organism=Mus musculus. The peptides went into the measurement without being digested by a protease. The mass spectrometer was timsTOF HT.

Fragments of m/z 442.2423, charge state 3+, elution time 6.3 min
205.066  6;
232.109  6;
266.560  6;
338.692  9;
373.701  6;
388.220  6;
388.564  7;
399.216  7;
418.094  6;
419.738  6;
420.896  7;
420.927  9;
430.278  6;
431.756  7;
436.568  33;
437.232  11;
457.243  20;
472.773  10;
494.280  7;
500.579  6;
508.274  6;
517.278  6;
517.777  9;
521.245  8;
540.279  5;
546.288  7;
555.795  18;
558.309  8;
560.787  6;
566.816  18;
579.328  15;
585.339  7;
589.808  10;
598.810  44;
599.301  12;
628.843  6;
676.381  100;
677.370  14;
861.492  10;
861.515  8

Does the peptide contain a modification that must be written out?
Yes. Present: oxidation on M4.

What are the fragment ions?
M(ox)G internal = 205.066, y5++ = 338.692, b7++ = 373.701, p-NH3+++ = 436.568, b5-CH4SO+ = 457.243, b5+ = 521.245, y9-H2O++ = 546.288, y10-CH4SO++ = 566.816, y4+ = 579.328, b6-CH4SO+ = 585.339, y10-H2O++ = 589.808, y10++ = 598.810, y5+ = 676.381, y7+ = 861.492

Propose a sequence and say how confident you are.
#1 KSTM(ox)GKPQRLY (confidence 0.99)